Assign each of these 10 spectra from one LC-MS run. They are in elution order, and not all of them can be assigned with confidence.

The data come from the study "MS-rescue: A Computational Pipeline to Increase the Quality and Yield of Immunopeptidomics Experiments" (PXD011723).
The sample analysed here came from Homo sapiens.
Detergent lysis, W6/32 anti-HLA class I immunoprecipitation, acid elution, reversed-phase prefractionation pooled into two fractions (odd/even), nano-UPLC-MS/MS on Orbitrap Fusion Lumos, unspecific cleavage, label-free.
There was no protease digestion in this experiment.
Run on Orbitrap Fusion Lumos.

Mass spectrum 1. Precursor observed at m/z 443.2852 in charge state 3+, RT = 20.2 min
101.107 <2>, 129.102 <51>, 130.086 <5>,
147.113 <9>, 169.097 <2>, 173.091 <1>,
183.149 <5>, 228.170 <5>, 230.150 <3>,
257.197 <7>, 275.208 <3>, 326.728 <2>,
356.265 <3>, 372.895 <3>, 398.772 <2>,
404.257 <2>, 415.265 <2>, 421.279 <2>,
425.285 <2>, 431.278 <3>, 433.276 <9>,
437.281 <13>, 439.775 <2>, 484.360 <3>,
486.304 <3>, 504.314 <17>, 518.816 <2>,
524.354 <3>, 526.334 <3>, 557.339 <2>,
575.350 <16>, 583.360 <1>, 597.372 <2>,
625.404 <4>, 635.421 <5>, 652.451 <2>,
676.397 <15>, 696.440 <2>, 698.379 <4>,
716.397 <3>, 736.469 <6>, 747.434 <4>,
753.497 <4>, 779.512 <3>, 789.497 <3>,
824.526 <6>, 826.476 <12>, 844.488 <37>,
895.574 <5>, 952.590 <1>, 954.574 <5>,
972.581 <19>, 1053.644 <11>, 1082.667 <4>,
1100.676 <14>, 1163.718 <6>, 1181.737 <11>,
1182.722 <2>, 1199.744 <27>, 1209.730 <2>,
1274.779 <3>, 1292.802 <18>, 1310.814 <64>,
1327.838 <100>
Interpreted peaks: 147.113: y1 +K, 275.208: y2 +K, 433.276: y4 +GT, 504.314: y5 +A, 575.350: y6 +A, 676.397: y7 +T, 747.434: y8 +A, 844.488: y9 +P, 972.581: y10 +K, 1100.676: y11 +K, 1199.744: y12 +V, 228.170: b2 +KV, 356.265: b3 +K, 484.360: b4 +K, 652.451: b6 +PA, 326.728: b6^2, 753.497: b7 +T, 895.574: b9 +AA, 952.590: b10 +G, 1053.644: b11 +T, 1181.737: b12 +K, 129.102: y1-18, 130.086: y1-17, 257.197: y2-18, 415.265: y4-18, 486.304: y5-18, 557.339: y6-18, 826.476: y9-18, 954.574: y10-18, 1082.667: y11-18, 1182.722: y12-17, 635.421: b6-17, 736.469: b7-17, 404.257: b8-17^2, 439.775: b9-17^2, 1163.718: b12-18, 101.107: a1, 437.281: precursor-18^3, 1327.838: precursor, 169.097: internal PA, 173.091: internal AT, 230.150: internal TK, 425.285: internal KKPA
Proposed peptide: KVKKPATAAGTKK
Probability: 0.99
Molecular formula: C59H110N18O16 | Monoisotopic mass: 1326.8347 Da

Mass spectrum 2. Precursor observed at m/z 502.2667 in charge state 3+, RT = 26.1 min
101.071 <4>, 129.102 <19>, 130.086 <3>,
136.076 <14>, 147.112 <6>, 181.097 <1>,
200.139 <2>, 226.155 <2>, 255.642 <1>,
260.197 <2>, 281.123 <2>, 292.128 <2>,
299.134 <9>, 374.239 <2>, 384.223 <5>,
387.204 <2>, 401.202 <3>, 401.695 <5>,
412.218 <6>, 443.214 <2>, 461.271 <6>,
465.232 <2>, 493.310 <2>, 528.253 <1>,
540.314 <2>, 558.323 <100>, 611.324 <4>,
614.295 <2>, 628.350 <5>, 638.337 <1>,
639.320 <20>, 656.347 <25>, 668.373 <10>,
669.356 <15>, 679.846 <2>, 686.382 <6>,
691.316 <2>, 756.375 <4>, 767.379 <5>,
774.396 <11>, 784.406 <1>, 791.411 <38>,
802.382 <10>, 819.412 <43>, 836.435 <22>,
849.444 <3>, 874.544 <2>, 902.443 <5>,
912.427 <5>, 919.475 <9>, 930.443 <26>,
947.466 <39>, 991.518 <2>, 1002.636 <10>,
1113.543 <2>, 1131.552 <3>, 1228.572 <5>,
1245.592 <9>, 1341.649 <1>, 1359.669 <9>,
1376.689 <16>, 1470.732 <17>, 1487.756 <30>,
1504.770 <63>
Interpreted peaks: 147.112: y1 +K, 260.197: y2 +I, 374.239: y3 +N, 461.271: y4 +S, 558.323: y5 +P, 686.382: y6 +Q, 849.444: y7 +Y, 1376.689: y12, 200.139: b2 +KA, 656.347: b6, 819.412: b7 +Y, 947.466: b8 +Q, 1131.552: b10 +PS, 1245.592: b11 +N, 679.846: b12^2 +I, 129.102: y1-18, 130.086: y1-17, 540.314: y5-18, 668.373: y6-18, 669.356: y6-17, 1359.669: y12-17, 255.642: b5-17^2, 638.337: b6-18, 639.320: b6-17, 802.382: b7-17, 401.202: b7-18^2, 401.695: b7-17^2, 930.443: b8-17, 465.232: b8-18^2, 1113.543: b10-18, 1228.572: b11-17, 614.295: b11-18^2, 1341.649: b12-17, 628.350: a6, 791.411: a7, 919.475: a8, 281.123: internal PSN-18, 292.128: internal YQ, 299.134: internal PSN, 412.218: internal PSNI, 101.071: immonium Q, 136.076: immonium Y
Proposed peptide: KARGNEYQPSNIK
Probability: 0.99
Molecular formula: C64H105N21O21 | Monoisotopic mass: 1503.7794 Da

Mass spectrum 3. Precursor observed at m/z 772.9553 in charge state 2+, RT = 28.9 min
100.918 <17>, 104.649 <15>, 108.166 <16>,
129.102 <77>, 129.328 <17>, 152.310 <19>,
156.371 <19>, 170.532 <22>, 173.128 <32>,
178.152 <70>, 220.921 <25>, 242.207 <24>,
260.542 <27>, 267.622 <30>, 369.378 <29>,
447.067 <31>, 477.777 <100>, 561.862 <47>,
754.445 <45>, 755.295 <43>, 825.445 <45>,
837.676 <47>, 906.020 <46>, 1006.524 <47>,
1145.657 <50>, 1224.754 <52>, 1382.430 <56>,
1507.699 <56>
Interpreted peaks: nothing assigned
Proposed peptide: unassigned

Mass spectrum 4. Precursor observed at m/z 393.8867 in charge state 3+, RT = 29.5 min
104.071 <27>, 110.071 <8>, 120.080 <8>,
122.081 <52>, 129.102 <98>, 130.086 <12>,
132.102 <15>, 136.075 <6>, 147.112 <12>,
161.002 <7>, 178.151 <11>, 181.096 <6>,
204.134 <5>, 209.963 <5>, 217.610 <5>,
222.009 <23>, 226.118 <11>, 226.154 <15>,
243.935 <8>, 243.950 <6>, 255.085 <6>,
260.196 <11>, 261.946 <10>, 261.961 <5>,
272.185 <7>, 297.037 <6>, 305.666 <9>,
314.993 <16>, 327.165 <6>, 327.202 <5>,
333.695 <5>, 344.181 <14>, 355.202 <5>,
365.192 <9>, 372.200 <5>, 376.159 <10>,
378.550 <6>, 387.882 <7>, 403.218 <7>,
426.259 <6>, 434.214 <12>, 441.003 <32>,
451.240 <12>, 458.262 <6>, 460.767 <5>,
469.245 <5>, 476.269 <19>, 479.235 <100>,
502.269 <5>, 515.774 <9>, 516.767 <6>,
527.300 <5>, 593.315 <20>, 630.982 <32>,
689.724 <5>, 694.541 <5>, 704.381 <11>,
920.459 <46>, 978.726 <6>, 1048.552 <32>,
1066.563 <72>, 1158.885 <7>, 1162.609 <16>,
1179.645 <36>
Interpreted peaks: 132.102: y1 +L, 260.196: y2 +K, 476.269: y4 +TD, 365.192: b3 +(pyro)-QPR, 479.235: b4 +N, 704.381: b6 +PK, 403.218: b7^2 +T, 920.459: b8 +D, 1048.552: b9 +K, 458.262: y4-18, 344.181: b6-17^2, 515.774: b9-18^2, 181.096: a2, 451.240: a4, 387.882: precursor-18^3, 1179.645: precursor, 327.202: internal PKT
Proposed peptide: (pyro)-QPRNPKTDKL
Probability: 0.95
Molecular formula: C51H86N16O16 | Monoisotopic mass: 1178.6408 Da

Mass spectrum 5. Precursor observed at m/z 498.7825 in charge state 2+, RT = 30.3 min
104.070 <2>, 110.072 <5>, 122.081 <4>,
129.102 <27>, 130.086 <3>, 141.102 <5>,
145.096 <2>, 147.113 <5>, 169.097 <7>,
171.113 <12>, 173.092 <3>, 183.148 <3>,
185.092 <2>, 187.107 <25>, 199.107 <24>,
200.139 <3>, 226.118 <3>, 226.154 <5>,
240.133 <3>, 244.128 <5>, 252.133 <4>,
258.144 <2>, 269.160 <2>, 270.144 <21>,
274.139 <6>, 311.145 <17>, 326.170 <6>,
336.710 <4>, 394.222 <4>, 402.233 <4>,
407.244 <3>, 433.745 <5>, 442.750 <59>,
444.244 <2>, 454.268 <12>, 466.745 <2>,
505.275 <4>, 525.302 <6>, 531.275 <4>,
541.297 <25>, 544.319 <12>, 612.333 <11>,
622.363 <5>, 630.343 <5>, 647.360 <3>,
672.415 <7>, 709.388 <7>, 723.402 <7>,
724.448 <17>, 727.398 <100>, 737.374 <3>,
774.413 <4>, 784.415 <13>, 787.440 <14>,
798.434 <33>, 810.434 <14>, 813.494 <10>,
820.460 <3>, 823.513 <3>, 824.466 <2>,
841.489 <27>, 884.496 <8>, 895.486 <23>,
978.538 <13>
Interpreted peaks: 269.160: y2 +LH, 171.113: b2 +AV, 444.244: b5 +VSS, 841.489: b8 +QRL, 824.466: b8-17, 813.494: a8, 274.139: internal VSS, 110.072: immonium H
Proposed peptide: AVVSSQRLH
Probability: 0.35
Looks chimeric with: LPDKGAQRL [z=2] - 326.170: b3, 454.268: b4, 544.319: y5, 672.415: y6, 787.440: y7, 884.496: y8

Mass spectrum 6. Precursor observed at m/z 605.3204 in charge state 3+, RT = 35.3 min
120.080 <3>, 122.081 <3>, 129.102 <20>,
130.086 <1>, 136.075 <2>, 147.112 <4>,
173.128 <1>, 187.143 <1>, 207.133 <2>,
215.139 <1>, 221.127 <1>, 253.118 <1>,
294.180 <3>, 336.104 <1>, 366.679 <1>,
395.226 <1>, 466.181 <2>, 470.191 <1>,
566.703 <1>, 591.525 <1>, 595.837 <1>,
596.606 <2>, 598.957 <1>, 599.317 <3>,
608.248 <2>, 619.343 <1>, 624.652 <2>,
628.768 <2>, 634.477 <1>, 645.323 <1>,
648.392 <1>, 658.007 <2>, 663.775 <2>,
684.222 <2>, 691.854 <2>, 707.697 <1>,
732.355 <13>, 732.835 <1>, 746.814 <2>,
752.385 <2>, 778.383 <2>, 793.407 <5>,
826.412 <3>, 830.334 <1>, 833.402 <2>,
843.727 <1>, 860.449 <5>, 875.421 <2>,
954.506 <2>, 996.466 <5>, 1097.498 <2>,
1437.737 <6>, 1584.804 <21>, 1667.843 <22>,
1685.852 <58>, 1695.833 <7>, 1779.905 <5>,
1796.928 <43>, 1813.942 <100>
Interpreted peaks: 147.112: y1 +K, 294.180: y2 +F, 395.226: y3 +T, 645.323: y5 +SY, 732.355: y6 +S, 366.679: y6^2, 860.449: y7 +K, 1437.737: y12, 1584.804: y13 +F, 1685.852: y14 +T, 826.412: b7, 954.506: b8 +K, 1667.843: b14, 129.102: y1-18, 130.086: y1-17, 752.385: b13-17^2, 599.317: precursor-18^3, 1813.942: precursor, 120.080: immonium F, 136.075: immonium Y
Proposed peptide: KTFNSTFKKSSYTFK
Probability: 0.99
Molecular formula: C85H128N20O24 | Monoisotopic mass: 1812.9410 Da

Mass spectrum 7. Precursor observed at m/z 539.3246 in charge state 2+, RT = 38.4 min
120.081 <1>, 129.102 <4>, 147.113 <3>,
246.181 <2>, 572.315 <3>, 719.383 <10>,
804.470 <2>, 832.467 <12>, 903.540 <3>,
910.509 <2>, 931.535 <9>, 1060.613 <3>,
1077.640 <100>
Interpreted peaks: 147.113: y1 +K, 246.181: y2 +V, 572.315: b5, 719.383: b6 +F, 832.467: b7 +L, 931.535: b8 +V, 129.102: y1-18, 804.470: a7, 903.540: a8, 1077.640: precursor, 120.081: immonium F
Proposed peptide: LSRSQFLVK
Probability: 0.95
Molecular formula: C49H84N14O13 | Monoisotopic mass: 1076.6342 Da

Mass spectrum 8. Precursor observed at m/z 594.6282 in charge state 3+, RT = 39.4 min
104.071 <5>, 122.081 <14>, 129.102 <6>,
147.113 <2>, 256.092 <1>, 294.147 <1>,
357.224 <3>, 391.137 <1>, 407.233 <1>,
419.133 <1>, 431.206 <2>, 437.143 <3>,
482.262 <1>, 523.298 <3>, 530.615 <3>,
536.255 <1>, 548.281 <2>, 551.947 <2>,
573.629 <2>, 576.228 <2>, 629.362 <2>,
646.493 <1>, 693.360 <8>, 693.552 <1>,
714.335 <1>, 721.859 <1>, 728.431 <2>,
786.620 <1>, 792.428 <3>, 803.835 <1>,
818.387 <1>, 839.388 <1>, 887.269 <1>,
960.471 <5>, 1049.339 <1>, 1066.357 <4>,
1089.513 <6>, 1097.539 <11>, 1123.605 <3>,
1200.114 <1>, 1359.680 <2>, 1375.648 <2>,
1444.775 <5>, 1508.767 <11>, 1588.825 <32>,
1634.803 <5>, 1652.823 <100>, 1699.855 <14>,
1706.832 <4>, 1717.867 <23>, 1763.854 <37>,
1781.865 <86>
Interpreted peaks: nothing assigned
Proposed peptide: no peptide assigned

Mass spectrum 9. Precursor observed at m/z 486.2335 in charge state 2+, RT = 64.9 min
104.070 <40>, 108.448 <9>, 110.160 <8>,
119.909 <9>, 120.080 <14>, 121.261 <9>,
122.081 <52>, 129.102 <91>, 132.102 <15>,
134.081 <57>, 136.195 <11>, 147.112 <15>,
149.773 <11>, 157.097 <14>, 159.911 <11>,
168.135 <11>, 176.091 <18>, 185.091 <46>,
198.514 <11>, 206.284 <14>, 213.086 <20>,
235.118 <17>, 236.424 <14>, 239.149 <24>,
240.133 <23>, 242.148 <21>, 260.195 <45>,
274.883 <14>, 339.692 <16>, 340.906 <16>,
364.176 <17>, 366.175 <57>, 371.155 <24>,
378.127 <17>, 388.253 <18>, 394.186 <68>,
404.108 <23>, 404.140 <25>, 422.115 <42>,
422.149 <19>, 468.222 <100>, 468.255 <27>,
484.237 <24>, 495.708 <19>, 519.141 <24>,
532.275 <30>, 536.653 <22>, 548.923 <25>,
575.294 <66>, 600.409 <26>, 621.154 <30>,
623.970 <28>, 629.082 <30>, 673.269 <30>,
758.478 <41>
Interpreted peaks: nothing assigned
Proposed peptide: unknown

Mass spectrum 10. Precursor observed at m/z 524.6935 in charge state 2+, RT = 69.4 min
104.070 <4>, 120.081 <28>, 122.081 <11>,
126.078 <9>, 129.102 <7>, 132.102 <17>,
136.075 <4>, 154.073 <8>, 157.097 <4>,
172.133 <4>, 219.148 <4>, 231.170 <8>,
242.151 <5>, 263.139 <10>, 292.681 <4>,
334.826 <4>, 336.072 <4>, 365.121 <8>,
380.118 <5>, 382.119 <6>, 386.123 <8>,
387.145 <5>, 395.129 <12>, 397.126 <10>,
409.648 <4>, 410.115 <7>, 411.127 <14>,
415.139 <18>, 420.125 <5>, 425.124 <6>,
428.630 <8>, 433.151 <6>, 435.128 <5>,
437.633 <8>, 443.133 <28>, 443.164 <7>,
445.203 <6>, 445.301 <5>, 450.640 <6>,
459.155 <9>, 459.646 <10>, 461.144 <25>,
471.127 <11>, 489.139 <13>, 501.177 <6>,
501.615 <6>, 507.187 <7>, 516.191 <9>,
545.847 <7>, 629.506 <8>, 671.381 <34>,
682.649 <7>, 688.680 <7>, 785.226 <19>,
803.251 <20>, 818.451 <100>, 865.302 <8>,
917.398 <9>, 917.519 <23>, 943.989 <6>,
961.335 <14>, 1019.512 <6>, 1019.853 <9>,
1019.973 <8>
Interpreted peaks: nothing assigned
Proposed peptide: no reliable match